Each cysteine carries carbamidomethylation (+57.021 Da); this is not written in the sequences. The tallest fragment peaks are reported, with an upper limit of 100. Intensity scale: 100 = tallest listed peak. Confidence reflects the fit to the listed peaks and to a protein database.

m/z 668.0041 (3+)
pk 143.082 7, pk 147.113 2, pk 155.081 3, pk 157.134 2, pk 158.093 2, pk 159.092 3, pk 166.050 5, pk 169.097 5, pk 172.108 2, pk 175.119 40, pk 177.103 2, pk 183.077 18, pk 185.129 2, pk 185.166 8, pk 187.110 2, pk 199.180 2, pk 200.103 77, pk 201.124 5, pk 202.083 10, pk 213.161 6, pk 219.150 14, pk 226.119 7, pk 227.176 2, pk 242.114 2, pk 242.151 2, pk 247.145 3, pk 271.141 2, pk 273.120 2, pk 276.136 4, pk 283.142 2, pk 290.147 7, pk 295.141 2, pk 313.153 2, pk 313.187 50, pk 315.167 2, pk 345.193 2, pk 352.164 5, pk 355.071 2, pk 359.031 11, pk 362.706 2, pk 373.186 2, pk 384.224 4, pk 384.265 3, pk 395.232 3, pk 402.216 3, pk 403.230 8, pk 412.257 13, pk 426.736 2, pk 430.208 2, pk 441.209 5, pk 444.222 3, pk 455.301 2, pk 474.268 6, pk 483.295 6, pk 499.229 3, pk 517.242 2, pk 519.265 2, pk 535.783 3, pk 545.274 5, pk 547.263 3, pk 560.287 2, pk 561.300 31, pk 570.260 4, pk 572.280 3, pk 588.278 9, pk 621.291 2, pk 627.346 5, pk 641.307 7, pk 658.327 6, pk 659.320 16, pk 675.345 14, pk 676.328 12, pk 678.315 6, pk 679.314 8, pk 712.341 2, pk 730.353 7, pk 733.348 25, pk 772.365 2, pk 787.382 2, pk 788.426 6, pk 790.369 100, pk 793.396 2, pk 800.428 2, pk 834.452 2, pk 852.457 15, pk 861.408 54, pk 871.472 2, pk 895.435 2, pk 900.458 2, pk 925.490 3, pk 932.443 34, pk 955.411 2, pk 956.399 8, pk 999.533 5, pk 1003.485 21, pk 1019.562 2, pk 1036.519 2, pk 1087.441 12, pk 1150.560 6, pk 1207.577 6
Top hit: AQLVASGPAGFAAAGGDSAIDR 99%
Modifications: none | Explained intensity: 72% | Bond coverage: 18 of 21 | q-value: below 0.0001 | Taxon: Paracoccus denitrificans
Fragment ions:
790.369: y8
200.103: b2
861.408: y9
313.187: b3
175.119: y1
932.443: y10
561.300: y5
733.348: y7
1003.485: y11
183.077: b2-NH3
852.457: b10
412.257: b4
676.328: y6
403.230: y3
185.166: internal-LV-CO
143.082: internal-AA
290.147: y2
226.119: internal-GPA
483.295: b5
474.268: y4
1150.560: y12
1207.577: y13
213.161: internal-LV
999.533: b11
627.346: b7
169.097: internal-PA
276.136: internal-AGF
155.081: internal-GP
395.232: b4-NH3
444.222: internal-PAGFA
315.167: internal-VASG
313.153: internal-ASGP
834.452: b10-H2O
271.141: internal-AAAG
242.114: internal-SGP
157.134: internal-AI-CO
185.129: internal-AI
373.186: internal-PAGF
772.365: y8-H2O
158.093: y1-NH3
283.142: internal-GPAG
273.120: y2-NH3
455.301: a5
172.108: a2
242.151: internal-QL

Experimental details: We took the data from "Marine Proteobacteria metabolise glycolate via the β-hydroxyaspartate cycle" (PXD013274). The sample was taken from Paracoccus denitrificans PD1222. The sample: strain: PD1222; material: cells; time: mid-exponential phase; extract: SDS lysate, tryptic peptides (SP3). The proteins were cleaved with trypsin. Data acquired on Q Exactive.